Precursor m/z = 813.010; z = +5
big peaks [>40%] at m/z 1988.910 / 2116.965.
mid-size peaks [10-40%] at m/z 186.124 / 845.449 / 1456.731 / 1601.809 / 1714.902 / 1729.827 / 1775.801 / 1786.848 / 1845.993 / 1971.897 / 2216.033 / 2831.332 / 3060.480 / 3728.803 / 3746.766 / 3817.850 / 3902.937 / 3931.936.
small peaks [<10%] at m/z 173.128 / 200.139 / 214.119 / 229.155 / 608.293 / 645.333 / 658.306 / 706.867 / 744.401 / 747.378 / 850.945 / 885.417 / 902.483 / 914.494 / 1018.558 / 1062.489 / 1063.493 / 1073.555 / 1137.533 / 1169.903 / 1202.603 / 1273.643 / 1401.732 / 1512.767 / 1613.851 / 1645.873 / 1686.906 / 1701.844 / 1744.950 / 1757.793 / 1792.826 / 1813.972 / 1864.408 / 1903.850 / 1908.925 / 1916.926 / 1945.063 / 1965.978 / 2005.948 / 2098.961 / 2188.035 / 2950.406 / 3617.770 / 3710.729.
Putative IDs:
* NVSIRFPNNREEGSEGSDQVTVSGRDTKVEEAKEALL	0.90
PTMs: none
Formula: C169H278N52O64
Theoretical neutral mass: 4060.0097 Da
Share of listed intensity explained: 53%
Backbone bonds with an ion: 13 of 36
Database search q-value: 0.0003
From protein: K Homology domain-containing protein (vgln-1, Q17832)
Explained peaks:
ion	m/z
y8	902.483
y15	1645.873
y16	1744.950
y17	1845.993
y18	1945.063
b2	214.119
b12	1456.731
b15	1729.827
b16	1786.848
b18	1988.910
b19	2116.965
b20	2216.033
b26	2831.332
b28	3060.480
b35(2+)	1908.925
y17-H2O(2+)	914.494
b16-NH3(2+)	885.417
b18-NH3	1971.897
b19-H2O	2098.961
b34-NH3	3728.803
b34-H2O(2+)	1864.408
a2	186.124
a20	2188.035
internal AK	200.139

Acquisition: Species of origin: Caenorhabditis elegans. The study asks whether the disordered C-terminal domain of the synaptonemal complex protein SYP-4 carries phosphorylation sites that regulate meiotic crossovers in C. elegans. HA-tagged SYP-4 was immunoprecipitated from meiotic nuclei of synchronised young adults (three biological replicates; two trypsin-digested, one chymotrypsin-digested) and analysed for phosphosites. There are no treatment or genotype comparisons. Recorded for this sample: strain: syp-4::ha(ie29); gfp::cosa-1(meIs8); genotype: HA-tagged SYP-4, GFP-tagged COSA-1; material: meiotic nuclei from germline; time: young adult (48 hours after L1); medium: peptone-enriched nematode growth medium with E. coli OP50; treatment: bait: anti-HA antibody (SYP-4::HA); extract: anti-HA immunoprecipitation, in-gel digestion. Proteins were proteolysed with chymotrypsin.